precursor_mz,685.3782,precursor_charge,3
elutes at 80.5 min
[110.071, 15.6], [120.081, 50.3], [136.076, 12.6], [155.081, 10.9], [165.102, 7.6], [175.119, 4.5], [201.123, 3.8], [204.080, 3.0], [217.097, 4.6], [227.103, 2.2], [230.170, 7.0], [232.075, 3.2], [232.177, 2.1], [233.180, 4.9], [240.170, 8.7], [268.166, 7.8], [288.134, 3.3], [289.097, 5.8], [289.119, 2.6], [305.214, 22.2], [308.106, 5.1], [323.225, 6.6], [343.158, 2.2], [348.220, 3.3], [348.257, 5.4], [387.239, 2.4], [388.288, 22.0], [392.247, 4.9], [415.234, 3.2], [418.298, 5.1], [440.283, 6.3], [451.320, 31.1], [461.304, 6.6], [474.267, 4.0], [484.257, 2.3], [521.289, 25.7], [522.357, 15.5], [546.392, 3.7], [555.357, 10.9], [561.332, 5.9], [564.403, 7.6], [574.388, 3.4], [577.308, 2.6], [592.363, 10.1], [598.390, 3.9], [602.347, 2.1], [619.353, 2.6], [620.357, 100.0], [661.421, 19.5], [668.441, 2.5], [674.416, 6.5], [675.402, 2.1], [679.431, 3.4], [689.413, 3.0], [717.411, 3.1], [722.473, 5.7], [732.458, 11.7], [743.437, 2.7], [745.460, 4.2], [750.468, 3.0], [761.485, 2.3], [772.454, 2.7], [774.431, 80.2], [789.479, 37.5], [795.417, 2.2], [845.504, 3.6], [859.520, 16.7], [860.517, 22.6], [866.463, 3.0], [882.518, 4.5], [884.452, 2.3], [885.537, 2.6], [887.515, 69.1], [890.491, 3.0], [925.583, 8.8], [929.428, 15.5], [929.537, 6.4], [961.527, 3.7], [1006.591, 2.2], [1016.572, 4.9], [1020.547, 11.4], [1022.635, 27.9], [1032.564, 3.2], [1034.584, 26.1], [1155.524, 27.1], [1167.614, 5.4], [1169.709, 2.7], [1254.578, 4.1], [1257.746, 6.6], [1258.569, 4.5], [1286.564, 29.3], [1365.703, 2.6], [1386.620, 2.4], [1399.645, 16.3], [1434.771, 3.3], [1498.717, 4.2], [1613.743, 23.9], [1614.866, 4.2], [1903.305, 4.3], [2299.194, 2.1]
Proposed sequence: unidentified
Observed mass: 2053.113 Da

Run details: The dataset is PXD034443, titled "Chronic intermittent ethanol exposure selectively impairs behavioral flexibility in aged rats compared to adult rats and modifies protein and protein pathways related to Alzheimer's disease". The sample originates from Rattus norvegicus. Sample conditions: material: hippocampus; time: aged (70 weeks old at start); tmt mix: ethanol gavage and water gavage rats; fraction: 17. Proteolysis was carried out with trypsin. The instrument used was Q Exactive HF.